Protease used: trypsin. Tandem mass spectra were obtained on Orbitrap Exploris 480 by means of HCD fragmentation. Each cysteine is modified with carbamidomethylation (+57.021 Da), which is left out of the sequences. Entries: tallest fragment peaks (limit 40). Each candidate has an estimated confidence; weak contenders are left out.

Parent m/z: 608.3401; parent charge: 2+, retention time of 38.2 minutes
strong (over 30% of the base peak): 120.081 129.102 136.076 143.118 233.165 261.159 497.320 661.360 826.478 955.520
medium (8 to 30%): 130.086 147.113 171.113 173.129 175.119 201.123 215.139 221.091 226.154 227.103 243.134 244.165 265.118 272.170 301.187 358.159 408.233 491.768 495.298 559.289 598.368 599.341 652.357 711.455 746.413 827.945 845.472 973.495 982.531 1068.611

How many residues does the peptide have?
10 residues.

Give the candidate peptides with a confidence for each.
#1 FLEDLTPKPR - 99%

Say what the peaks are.
120.081: immonium F
175.119: y1
215.139: int(LT)
226.154: int(PK)
233.165: a2
243.134: int(LE)
261.159: b2
272.170: y2
358.159: int(LED)
497.320: y4
598.368: y5
599.341: p-H2O++
711.455: y6
826.478: y7
955.520: y8
1068.611: y9

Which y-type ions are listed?
y1, y2, y4, y5, y6, y7, y8 and y9.

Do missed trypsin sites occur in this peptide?
It has none.